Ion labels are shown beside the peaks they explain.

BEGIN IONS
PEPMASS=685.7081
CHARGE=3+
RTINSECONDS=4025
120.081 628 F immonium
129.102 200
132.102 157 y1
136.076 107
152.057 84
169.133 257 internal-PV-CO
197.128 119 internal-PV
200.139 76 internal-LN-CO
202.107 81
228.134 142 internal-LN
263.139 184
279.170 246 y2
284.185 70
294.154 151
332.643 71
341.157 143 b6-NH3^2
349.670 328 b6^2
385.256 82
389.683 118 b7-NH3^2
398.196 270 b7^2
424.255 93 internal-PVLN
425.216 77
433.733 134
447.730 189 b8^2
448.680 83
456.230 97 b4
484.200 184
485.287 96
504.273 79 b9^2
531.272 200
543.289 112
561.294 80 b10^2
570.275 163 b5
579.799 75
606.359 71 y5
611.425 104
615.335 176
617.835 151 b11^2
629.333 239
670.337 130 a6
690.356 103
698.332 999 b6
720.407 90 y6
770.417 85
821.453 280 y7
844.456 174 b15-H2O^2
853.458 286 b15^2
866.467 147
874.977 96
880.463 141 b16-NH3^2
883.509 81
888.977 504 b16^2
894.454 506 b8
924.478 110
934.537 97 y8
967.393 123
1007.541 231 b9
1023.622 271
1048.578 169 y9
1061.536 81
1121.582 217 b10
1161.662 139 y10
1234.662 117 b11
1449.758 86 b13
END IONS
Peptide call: NRGQNQPVLNITNKQAFI [0.99]
Elemental formula: C89H147N29O27 | Calculated mass: 2054.1021 Da | Intensity explained: 68% | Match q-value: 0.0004 | Source protein: Carbamoyl-phosphate synthase [ammonia], mitochondrial (CPS1, P31327) | Taxon: Homo sapiens | Observed mass: 2054.102 Da | Order not shown by the fragments: N1-Q4, K14-Q15

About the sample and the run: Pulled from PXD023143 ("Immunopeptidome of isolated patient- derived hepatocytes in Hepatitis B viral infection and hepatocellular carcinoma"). Taxon: Homo sapiens. The peptides were analyzed without enzymatic digestion. Precursors were fragmented using HCD; instrument: Orbitrap Fusion Lumos.